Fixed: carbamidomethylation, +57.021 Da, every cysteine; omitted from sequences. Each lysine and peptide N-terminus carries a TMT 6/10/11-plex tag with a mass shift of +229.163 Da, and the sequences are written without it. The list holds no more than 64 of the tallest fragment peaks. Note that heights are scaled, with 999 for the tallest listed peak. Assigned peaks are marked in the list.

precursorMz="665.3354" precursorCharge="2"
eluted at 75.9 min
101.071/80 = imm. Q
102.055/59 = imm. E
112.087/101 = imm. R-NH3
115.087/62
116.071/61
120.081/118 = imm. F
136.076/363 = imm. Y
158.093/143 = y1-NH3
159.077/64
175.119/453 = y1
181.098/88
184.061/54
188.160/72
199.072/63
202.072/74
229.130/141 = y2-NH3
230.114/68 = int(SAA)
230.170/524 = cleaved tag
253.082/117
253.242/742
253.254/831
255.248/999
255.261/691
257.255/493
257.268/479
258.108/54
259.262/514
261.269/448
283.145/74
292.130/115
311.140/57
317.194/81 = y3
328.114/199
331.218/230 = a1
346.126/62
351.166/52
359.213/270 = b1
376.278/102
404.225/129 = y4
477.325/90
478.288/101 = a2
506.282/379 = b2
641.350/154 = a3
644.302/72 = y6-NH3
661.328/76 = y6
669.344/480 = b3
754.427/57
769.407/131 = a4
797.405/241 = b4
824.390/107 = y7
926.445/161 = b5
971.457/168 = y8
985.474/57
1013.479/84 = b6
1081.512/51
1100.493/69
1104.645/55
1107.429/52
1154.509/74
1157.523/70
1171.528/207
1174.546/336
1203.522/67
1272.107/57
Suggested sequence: EFYQESAAR
Probability correct: 0.99
Competing matches: -
Molecular formula: C56[13C]4H89N14[15N]O19 | Monoisotopic mass: 1328.6564 Da | Explained intensity: 39% | Bond coverage: 7 of 8 | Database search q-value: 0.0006 | Protein's organism: Mytilus galloprovincialis | Precursor neutral mass: 1328.656 Da | Stretches of unproven order: none

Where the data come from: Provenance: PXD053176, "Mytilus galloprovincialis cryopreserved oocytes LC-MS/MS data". The sample was prepared from Mytilus galloprovincialis. Sample details: material: oocytes; multiplexed conditions: seawater control, DMSO 1.5 M, ethylene glycol 1.5 M, each cryoprotectant with flash freezing or monitored slow freezing; fraction: 2. Digestion of the proteins employed trypsin. Instrument for these spectra: LTQ Orbitrap Elite.